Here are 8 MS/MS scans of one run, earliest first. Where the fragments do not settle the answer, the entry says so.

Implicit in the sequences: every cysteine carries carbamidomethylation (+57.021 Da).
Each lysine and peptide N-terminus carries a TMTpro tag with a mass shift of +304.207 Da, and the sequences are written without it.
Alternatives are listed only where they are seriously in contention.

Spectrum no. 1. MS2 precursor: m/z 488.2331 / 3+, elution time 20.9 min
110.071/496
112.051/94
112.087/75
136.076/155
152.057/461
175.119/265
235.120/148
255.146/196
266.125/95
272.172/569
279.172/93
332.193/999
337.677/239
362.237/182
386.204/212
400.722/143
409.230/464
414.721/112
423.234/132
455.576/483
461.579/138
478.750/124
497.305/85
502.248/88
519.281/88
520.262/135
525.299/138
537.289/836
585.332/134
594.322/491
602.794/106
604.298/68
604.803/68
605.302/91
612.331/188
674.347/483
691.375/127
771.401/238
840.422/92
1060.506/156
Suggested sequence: GYS[Phospho]PHQHPR
Probability correct: 99%
Mods: phosphorylation on S3 | Protein's organism: Homo sapiens
Fragment assignments: 110.071 (H immonium) | 112.087 (R-NH3 immonium) | 136.076 (Y immonium) | 175.119 (y1) | 235.120 (internal-PH) | 255.146 (y2-NH3) | 266.125 (internal-HQ) | 272.172 (y2) | 337.677 (y5 2+) | 362.237 (b1) | 386.204 (y6 2+) | 409.230 (y3) | 414.721 (b5-H3PO4 2+) | 455.576 (precursor-H3PO4 3+) | 478.750 (b6-H3PO4 2+) | 497.305 (a2) | 502.248 (y8-H3PO4 2+) | 519.281 (y4-H2O) | 520.262 (y4-NH3) | 525.299 (b2) | 537.289 (y4) | 594.322 (b3-H3PO4) | 674.347 (y5) | 691.375 (b4-H3PO4) | 771.401 (y6) | 840.422 (y7-H3PO4)

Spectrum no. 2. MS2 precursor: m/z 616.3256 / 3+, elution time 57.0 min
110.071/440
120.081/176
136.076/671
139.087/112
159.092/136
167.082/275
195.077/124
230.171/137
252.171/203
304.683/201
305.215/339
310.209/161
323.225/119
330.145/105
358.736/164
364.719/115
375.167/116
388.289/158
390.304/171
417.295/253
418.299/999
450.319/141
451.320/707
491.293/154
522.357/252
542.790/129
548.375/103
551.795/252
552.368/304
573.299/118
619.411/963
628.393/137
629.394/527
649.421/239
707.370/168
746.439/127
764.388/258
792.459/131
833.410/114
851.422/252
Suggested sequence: WTDGSLS[Phospho]PPAK
Probability correct: 98%
Mods: phosphorylation on S7 | Protein's organism: Homo sapiens
Fragment assignments: 159.092 (W immonium) | 305.215 (intact tag) | 310.209 (y3 2+) | 358.736 (y4 2+) | 451.320 (y1) | 491.293 (b1) | 522.357 (y2) | 619.411 (y3) | 707.370 (b3) | 764.388 (b4) | 833.410 (b5-H2O) | 851.422 (b5)

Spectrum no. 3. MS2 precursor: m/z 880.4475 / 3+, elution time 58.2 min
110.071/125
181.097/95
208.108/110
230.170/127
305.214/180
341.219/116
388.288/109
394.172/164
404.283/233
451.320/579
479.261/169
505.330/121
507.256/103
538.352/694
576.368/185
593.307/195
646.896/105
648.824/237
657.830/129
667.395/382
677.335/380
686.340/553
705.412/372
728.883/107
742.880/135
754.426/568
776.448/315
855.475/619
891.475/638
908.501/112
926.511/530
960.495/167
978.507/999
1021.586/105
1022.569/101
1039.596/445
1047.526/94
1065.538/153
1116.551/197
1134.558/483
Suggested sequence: VTAEADSSS[Phospho]PTGILATSESK
Probability correct: 85%
Lower-ranked matches: VTAEADSSSPT[Phospho]GILATSESK [10%]
Mods: phosphorylation on S9 | Protein's organism: Homo sapiens
Fragment assignments, taking the likeliest candidate: 305.214 (intact tag) | 404.283 (b1) | 451.320 (y1) | 505.330 (b2) | 538.352 (y2) | 576.368 (b3) | 667.395 (y3) | 705.412 (b4) | 754.426 (y4) | 776.448 (b5) | 855.475 (y5) | 891.475 (b6) | 908.501 (y6-H2O) | 926.511 (y6) | 960.495 (b7-H2O) | 978.507 (b7) | 1021.586 (y7-H2O) | 1022.569 (y7-NH3) | 1039.596 (y7) | 1047.526 (b8-H2O) | 1065.538 (b8) | 1134.558 (b9-H3PO4)

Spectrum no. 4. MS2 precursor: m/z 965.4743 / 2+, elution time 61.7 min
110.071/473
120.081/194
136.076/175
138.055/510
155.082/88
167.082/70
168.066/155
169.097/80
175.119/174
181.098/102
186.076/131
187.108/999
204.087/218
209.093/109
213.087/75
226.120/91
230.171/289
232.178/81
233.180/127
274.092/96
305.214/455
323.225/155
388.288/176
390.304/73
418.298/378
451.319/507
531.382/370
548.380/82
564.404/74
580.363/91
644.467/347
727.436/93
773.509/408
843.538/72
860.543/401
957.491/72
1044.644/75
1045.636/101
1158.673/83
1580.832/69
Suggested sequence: LIIESPSNTS[Phospho]STEPA
Probability correct: 35%
Lower-ranked matches: LIIESPSNTSS[Phospho]TEPA [30%]; LIIESPSNT[Phospho]SSTEPA [20%]; LIIESPSNTSST[Phospho]EPA [15%]
Protein's organism: Homo sapiens
Fragment assignments, taking the likeliest candidate: 169.097 (y2-H2O) | 187.108 (y2) | 305.214 (intact tag) | 390.304 (a1) | 418.298 (b1) | 531.382 (b2) | 644.467 (b3) | 773.509 (b4) | 860.543 (b5) | 1158.673 (b8)

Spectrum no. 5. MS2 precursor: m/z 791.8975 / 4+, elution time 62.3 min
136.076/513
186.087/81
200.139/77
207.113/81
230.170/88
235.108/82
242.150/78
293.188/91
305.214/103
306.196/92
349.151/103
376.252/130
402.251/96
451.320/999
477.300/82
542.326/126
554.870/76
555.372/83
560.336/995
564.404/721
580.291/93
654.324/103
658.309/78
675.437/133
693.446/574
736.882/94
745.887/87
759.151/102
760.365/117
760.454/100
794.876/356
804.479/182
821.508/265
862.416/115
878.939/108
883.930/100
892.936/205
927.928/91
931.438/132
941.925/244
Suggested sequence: ATT[Phospho]PPNQGRPDS[Phospho]PVYANLQELK
Probability correct: 98%
Mods: phosphorylation on T3 and phosphorylation on S12 | Protein's organism: Homo sapiens
Fragment assignments: 136.076 (Y immonium) | 186.087 (internal-QG) | 207.113 (internal-YA-CO) | 235.108 (internal-YA) | 242.150 (internal-LQ) | 305.214 (intact tag) | 349.151 (internal-YAN) | 376.252 (b1) | 402.251 (y4-H2O 2+) | 451.320 (y1) | 477.300 (b2) | 560.336 (y7 2+) | 564.404 (y2) | 654.324 (b9 2+) | 658.309 (b3) | 675.437 (y3-H2O) | 693.446 (y3) | 760.365 (b11 2+) | 794.876 (b12-H3PO4 2+) | 804.479 (y4-NH3) | 821.508 (y4) | 892.936 (b14-H3PO4 2+) | 941.925 (b14 2+)

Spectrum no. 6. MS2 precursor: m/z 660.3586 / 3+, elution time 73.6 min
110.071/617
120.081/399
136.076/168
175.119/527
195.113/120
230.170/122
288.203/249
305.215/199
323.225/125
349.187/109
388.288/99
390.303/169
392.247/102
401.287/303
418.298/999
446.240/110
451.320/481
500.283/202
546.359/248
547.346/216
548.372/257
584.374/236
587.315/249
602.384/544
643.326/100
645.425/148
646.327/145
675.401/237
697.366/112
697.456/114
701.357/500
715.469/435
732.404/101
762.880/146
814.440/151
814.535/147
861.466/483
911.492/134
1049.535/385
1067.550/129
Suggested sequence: IPSIVSS[Phospho]PLNSPLDR
Probability correct: 80%
Lower-ranked matches: IPSIVS[Phospho]SPLNSPLDR [20%]
Protein's organism: Homo sapiens
Fragment assignments, taking the likeliest candidate: 175.119 (y1) | 305.215 (intact tag) | 390.303 (a1) | 418.298 (b1) | 500.283 (y4) | 584.374 (b3-H2O) | 587.315 (y5) | 602.384 (b3) | 697.456 (b4-H2O) | 701.357 (y6) | 715.469 (b4) | 814.440 (y7) | 814.535 (b5) | 911.492 (y8) | 1067.550 (y10-H3PO4)

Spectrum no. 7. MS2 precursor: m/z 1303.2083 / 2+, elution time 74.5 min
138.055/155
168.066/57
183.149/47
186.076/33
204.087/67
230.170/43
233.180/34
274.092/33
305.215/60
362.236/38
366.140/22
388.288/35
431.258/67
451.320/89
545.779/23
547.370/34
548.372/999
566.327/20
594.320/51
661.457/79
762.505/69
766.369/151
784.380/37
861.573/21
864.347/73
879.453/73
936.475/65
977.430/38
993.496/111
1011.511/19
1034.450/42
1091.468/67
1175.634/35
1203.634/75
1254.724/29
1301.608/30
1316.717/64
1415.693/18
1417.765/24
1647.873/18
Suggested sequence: GS[Phospho]YGDLGGPIITTQVTIPK
Probability correct: 99%
Mods: phosphorylation on S2 | Protein's organism: Homo sapiens
Fragment assignments: 305.215 (intact tag) | 362.236 (b1) | 431.258 (b2-H3PO4) | 451.320 (y1) | 548.372 (y2) | 594.320 (b3-H3PO4) | 661.457 (y3) | 762.505 (y4) | 766.369 (b5-H3PO4) | 861.573 (y5) | 864.347 (b5) | 879.453 (b6-H3PO4) | 936.475 (b7-H3PO4) | 977.430 (b6) | 993.496 (b8-H3PO4) | 1034.450 (b7) | 1091.468 (b8) | 1203.634 (b10-H3PO4) | 1301.608 (b10) | 1316.717 (b11-H3PO4) | 1417.765 (b12-H3PO4)

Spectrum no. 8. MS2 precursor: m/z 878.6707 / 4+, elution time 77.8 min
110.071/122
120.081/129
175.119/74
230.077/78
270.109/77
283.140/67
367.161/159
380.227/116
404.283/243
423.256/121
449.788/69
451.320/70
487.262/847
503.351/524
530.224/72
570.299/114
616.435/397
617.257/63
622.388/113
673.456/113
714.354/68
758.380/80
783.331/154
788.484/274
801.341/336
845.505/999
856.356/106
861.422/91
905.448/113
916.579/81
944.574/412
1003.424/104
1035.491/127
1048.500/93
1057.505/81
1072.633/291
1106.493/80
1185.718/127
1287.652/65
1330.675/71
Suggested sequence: VVLGDGVQLPPGDYSTT[Phospho]PGGTLFSTT[Phospho]PGGTR
Probability correct: 55%
Lower-ranked matches: VVLGDGVQLPPGDYS[Phospho]TTPGGTLFSTT[Phospho]PGGTR [15%]; VVLGDGVQLPPGDYST[Phospho]TPGGTLFSTT[Phospho]PGGTR [10%]; VVLGDGVQLPPGDY[Phospho]STTPGGTLFSTT[Phospho]PGGTR [5%]
Protein's organism: Homo sapiens
Fragment assignments, taking the likeliest candidate: 120.081 (F immonium) | 175.119 (y1) | 230.077 (internal-GDG) | 270.109 (internal-PGD) | 367.161 (internal-PPGD) | 404.283 (b1) | 487.262 (y5) | 503.351 (b2) | 530.224 (internal-PPGDY) | 570.299 (y6-H3PO4) | 616.435 (b3) | 617.257 (internal-PPGDYS) | 673.456 (b4) | 758.380 (y8-H3PO4) | 788.484 (b5) | 845.505 (b6) | 856.356 (y8) | 905.448 (y9-H3PO4) | 916.579 (a7) | 944.574 (b7) | 1003.424 (y9) | 1072.633 (b8) | 1185.718 (b9) | 1330.675 (y14-H3PO4)

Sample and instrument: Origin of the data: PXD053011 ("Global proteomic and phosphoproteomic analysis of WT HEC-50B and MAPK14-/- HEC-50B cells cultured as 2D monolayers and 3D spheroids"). Organism: Homo sapiens. Experimental condition: strain: HEC-50B; material: cells; time: 12 days culture; extract: phosphopeptides (Fe-NTA enrichment); mixed conditions: wild type and MAPK14 knockout, 2D monolayer and 3D spheroid; fraction: 2. Protease: trypsin. Spectra were recorded on Orbitrap Exploris 480 using HCD fragmentation.